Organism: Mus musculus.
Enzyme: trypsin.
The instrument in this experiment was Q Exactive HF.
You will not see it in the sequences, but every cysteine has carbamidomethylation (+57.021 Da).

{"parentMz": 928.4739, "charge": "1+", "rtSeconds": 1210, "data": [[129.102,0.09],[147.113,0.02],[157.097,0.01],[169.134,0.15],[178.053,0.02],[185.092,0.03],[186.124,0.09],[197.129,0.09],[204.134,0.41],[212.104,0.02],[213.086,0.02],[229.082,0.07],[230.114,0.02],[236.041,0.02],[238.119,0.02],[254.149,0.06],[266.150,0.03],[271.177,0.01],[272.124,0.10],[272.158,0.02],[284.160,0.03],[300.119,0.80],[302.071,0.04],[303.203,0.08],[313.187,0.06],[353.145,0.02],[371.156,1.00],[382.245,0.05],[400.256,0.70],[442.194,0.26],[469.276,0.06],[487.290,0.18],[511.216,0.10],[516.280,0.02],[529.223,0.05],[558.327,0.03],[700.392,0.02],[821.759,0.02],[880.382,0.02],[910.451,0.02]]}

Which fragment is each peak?
147.113: y1
204.134: y2
303.203: y3
400.256: y4
487.290: y5
558.327: y6
229.082: b2
300.119: b3
371.156: b4
442.194: b5
529.223: b6
129.102: y1-H2O
186.124: y2-H2O
382.245: y4-H2O
469.276: y5-H2O
511.216: b6-H2O
272.124: a3
157.097: internal VG
169.134: internal PV-CO
185.092: internal SP
197.129: internal PV
212.104: internal AAS-H2O
230.114: internal AAS
254.149: internal PVG
266.150: internal SPV-H2O
284.160: internal SPV

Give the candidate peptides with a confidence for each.
- [+42.0106]-ADAAASPVGK [0.99]

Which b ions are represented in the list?
b2, b3, b4, b5 and b6.

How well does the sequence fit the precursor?
The theoretical value, m/z 928.4734, yields a relative error of +0.5 ppm.